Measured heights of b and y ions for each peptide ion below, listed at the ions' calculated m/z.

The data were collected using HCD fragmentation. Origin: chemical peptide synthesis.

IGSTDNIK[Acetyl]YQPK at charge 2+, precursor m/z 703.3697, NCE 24
147.113	4	y1
171.113	15	b2
244.166	84	y2
258.145	12	b3
359.193	4	b4
372.224	30	y3
466.764	2	y7++
474.219	17	b5
524.277	3	y8++
535.287	49	y4
574.801	13	y9++
588.262	10	b6
618.317	27	y10++
646.828	29	y11++
701.346	19	b7
705.393	100	y5
818.477	26	y6
871.452	10	b8
932.520	34	y7
1034.515	9	b9
1047.547	32	y8
1148.595	18	y9
1162.574	20	b10
1235.627	12	y10
1292.648	26	y11

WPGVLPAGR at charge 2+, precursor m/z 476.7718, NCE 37
175.119	15	y1
200.619	5	y4++
232.140	3	y2
284.139	3	b2
303.178	4	y3
341.161	5	b3
383.732	14	y8++
400.230	100	y4
513.314	42	y5
612.383	29	y6
669.404	61	y7
766.457	67	y8

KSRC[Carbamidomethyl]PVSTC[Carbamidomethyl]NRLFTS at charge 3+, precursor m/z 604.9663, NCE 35
106.050	68	y1
207.098	59	y2
315.163	41	b5++
364.697	68	b6++
408.213	18	b7++
458.737	15	b8++
532.266	12	b4
543.256	12	y9++
623.351	15	y5
673.824	59	b11++
728.387	21	b6
730.366	50	b12++
737.394	44	y6
799.382	15	y13++
803.901	85	b13++
842.898	71	y14++
854.424	12	b14++
897.425	62	y7
998.472	50	y8
1085.504	100	y9

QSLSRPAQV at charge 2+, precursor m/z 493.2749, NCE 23
118.086	72	y1
216.098	42	b2
246.145	30	y2
370.706	28	b7++
414.235	62	y4
570.336	36	y5
572.315	15	b5
657.368	100	y6
740.405	32	b7
857.484	45	y8
868.464	25	b8

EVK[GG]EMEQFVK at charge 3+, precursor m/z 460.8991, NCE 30
147.113	83	y1
197.128	3	y3++
229.118	15	b2
246.181	45	y2
261.158	13	y4++
391.199	11	y6++
393.250	51	y3
471.256	5	b3
521.308	60	y4
576.790	27	y8++
600.299	6	b4
626.324	4	y9++
650.351	100	y5
910.434	17	y7